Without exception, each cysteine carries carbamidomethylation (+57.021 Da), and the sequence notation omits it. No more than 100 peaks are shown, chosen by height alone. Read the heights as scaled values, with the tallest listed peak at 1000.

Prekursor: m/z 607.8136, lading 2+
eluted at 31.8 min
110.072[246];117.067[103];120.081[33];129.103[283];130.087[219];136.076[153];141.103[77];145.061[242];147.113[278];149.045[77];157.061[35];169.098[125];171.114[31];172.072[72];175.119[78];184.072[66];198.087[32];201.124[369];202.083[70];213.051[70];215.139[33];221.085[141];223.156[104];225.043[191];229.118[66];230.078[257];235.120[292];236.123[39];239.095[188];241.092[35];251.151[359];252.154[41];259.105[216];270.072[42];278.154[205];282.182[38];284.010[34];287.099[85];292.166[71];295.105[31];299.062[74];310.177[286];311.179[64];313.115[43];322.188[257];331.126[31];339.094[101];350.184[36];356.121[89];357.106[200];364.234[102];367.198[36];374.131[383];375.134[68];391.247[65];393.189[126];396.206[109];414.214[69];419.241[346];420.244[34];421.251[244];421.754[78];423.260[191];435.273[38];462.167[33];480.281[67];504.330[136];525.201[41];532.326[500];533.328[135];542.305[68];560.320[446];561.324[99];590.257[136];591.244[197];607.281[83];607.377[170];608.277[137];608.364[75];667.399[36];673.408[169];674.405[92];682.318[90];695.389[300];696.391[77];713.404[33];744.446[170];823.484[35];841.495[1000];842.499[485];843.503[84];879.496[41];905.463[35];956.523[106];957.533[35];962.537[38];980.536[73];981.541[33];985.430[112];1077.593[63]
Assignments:
  147.11 y1
  310.18 y2
  423.26 y3
  560.32 y4
  673.41 y5
  744.45 y6
  841.50 y7
  421.25 y7++
  956.52 y8
  145.06 b2
  259.11 b3
  374.13 b4
  129.10 y1-H2O
  130.09 y1-NH3
  292.17 y2-H2O
  241.09 b3-H2O
  356.12 b4-H2O
  357.11 b4-NH3
  525.20 b6-NH3
  117.07 a2
  141.10 int. PA-CO
  169.10 int. PA
  172.07 int. GN
  202.08 int. ND-CO
  223.16 int. IH-CO
  230.08 int. ND
  251.15 int. IH
  282.18 int. PAI
  287.10 int. GND
  322.19 int. AIH
  364.23 int. IHL
  414.21 int. HLY
  419.24 int. PAIH
  435.27 int. AIHL
  532.33 int. PAIHL
  695.39 int. PAIHLY
  110.07 imm. H
  136.08 imm. Y
  252.15 int. IH iso1
  311.18 y2 iso1
  375.13 b4 iso1
  420.24 int. PAIH iso1
  421.75 y7++ iso1
  533.33 int. PAIHL iso1
  561.32 y4 iso1
  674.41 y5 iso1
  696.39 int. PAIHLY iso1
  842.50 y7 iso1
  843.50 y7 iso2
  957.53 y8 iso1
Candidate sequences:
* SGNDPAIHLYK - confident
Calculated monoisotopic mass: 1213.6091 Da
Cleavages seen: 9 of 10
Taxon: Homo sapiens

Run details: The material is from Homo sapiens. The technique used to fragment the peptides was HCD.